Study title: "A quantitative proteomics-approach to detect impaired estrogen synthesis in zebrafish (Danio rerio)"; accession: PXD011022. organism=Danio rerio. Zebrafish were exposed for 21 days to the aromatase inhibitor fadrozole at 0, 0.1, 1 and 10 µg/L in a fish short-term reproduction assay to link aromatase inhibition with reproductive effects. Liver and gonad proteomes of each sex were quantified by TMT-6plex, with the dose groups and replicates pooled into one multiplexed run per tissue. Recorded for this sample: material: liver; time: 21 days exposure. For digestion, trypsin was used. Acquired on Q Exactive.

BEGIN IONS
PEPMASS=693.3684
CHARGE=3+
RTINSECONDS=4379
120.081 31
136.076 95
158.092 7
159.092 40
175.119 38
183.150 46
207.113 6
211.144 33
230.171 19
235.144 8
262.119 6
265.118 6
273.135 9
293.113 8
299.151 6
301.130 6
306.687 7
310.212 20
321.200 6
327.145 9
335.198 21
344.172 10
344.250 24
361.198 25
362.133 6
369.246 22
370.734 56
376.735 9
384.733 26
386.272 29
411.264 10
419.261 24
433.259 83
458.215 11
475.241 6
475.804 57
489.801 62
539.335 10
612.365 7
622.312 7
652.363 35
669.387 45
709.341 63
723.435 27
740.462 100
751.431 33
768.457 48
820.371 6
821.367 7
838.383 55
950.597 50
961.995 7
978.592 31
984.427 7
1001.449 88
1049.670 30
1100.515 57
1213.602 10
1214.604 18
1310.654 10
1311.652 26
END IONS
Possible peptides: {"[TMT6plex]-RPEGVPLVYESFNWR": "99%"}
Mods: a TMT 6/10/11-plex tag on the N-terminus; Formula: C94[13C]4H145N24[15N]O25; Error: -5.5 ppm; Share of listed intensity explained: 78%; Bonds covered: 13 of 14; Protein match: phosphoenolpyruvate carboxykinase (GTP) (pck2, Q6P3H6); Location: 446-460; Protein's organism: Danio rerio
Peak assignments:
740.462 a5+
136.076 immonium Y
1001.449 y7+
433.259 b6++
709.341 y5+
489.801 b7++
1100.515 y8+
838.383 y6+
950.597 a7+
768.457 b5+
183.150 internal-PL-CO
669.387 b4+
159.092 immonium W
175.119 y1+
652.363 b4-NH3+
211.144 internal-PL
751.431 b5-NH3+
978.592 b7+
120.081 immonium F
386.272 b1+
384.733 b5++
361.198 y2+
335.198 b4++
310.212 internal-VPL
230.171 intact tag
458.215 y3-NH3+
1310.654 y10+
1213.602 y9+
539.335 b8++
344.172 y2-NH3+
273.135 internal-NW-CO
293.113 internal-YE
622.312 y4+
158.092 y1-NH3+
984.427 y7-NH3+
306.687 b3++
612.365 b3+
820.371 y6-H2O+
265.118 internal-YE-CO
301.130 internal-NW
475.241 y3+
262.119 internal-FN